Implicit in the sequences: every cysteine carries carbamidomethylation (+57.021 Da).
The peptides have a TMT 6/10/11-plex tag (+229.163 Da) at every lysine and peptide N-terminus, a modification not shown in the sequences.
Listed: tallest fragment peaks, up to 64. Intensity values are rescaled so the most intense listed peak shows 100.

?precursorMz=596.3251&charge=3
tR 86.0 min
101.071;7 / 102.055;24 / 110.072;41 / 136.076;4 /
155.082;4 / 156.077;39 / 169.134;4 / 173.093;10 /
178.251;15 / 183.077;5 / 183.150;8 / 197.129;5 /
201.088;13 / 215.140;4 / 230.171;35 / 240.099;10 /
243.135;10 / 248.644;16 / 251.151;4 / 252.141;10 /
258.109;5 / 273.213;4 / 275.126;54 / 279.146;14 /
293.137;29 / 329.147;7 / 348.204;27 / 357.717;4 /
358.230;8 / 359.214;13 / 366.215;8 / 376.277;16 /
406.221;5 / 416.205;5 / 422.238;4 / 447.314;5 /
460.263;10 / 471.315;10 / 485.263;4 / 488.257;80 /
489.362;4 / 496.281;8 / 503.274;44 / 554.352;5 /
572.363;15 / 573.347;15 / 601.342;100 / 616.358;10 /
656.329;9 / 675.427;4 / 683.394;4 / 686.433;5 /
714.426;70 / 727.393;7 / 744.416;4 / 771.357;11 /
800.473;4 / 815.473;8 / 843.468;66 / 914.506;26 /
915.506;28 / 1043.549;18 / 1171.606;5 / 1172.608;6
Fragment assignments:
* 101.071 = Imm-Q
* 102.055 = Imm-E
* 110.072 = Imm-H
* 156.077 = y1
* 173.093 = int. EA-CO
* 183.077 = int. EA-H2O
* 201.088 = int. EA
* 215.140 = int. EI-CO
* 230.171 = intact tag
* 240.099 = int. EQ-H2O
* 243.135 = int. EI
* 251.151 = int. IH
* 252.141 = y4++
* 258.109 = int. EQ
* 275.126 = y2-H2O
* 293.137 = y2
* 329.147 = int. AEQ
* 348.204 = int. PIH
* 359.214 = b1
* 406.221 = y3
* 460.263 = a2
* 485.263 = y4-H2O
* 488.257 = b2
* 503.274 = y4
* 573.347 = a3
* 601.342 = b3
* 616.358 = y5
* 686.433 = a4
* 714.426 = b4
* 727.393 = y6-NH3
* 744.416 = y6
* 815.473 = a5
* 843.468 = b5
* 914.506 = b6
* 915.506 = b6 13C
* 1043.549 = b7
* 1171.606 = b8
* 1172.608 = b8 13C
ID: EEILEAEQLPIHH
Assignment confidence: 99%
Mods: only the fixed ones; Chemical formula: C77[13C]4H128N19[15N]O25; Theoretical neutral mass: 1785.9464 Da; Precursor mass error: +4.0 ppm; Explained intensity: 81%; Backbone bonds with an ion: 12 of 12; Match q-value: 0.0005; Protein: Serine--tRNA ligase (serS, B8FXX3); Taxon: Desulfitobacterium hafniense; Precursor neutral mass: 1785.953 Da; Peptide ends: one end was not made by the enzyme; Order not shown by the fragments: none

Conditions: The biological material was derived from Desulfitobacterium hafniense DCB-2. Sample conditions: strain: DCB-2; material: cells; extract: OFF-Gel peptide fraction; fraction: 01. enzyme=trypsin. The spectra come from Orbitrap Fusion Lumos, and fragmentation was by HCD.